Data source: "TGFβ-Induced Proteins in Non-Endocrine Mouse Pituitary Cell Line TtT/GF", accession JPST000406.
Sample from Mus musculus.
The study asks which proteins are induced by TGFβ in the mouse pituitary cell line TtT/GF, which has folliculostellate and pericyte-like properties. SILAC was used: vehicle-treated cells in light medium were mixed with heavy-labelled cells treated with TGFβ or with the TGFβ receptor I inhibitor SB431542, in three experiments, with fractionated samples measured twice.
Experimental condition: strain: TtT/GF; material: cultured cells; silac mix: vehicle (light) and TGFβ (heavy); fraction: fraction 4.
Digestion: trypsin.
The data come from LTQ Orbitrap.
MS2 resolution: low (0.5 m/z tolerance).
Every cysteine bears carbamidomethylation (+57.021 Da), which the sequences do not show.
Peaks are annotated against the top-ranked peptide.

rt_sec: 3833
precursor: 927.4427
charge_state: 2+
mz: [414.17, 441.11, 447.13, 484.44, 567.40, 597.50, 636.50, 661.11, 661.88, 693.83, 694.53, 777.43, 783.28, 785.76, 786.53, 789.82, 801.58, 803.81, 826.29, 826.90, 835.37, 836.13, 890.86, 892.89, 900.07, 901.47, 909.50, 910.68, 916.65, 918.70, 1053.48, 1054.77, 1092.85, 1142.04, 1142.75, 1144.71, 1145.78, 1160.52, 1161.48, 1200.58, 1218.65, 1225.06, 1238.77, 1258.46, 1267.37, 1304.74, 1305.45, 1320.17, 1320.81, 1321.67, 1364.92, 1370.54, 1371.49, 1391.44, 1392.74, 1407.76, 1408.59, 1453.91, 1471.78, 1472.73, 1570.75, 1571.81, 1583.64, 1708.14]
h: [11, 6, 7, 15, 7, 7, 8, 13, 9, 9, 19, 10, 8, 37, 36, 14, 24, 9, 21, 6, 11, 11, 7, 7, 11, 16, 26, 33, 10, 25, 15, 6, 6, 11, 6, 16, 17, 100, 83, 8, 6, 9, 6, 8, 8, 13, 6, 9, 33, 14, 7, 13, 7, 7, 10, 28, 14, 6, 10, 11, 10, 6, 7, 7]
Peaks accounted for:
484.44,y4
597.50,y5
661.11,y11^2
694.53,b6
785.76,y13^2
801.58,y7
835.37,y14^2
916.65,y8
918.70,precursor-18^2
1053.48,b9
1142.75,y10-18
1160.52,y10
1161.48,y10+i
1320.81,y11
1321.67,y11+i
1370.54,b12
1371.49,b12+i
1407.76,y12
1408.59,y12+i
1453.91,b13-18
1471.78,b13
1570.75,y13
1571.81,y13+i
Sequence: IAVYSCPFDGM(+15.99)ITETK(+6.02)
Posterior probability: 0.99
Runners-up: none
Chemical formula: C75[13C]6H126N18O27S2
Calculated mass: 1852.8683 Da
Explained intensity: 53%
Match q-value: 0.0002
Precursor neutral mass: 1852.871 Da
Order not fixed by the main ion series: I1-A2, P7-F8, G10-M11, E14-K16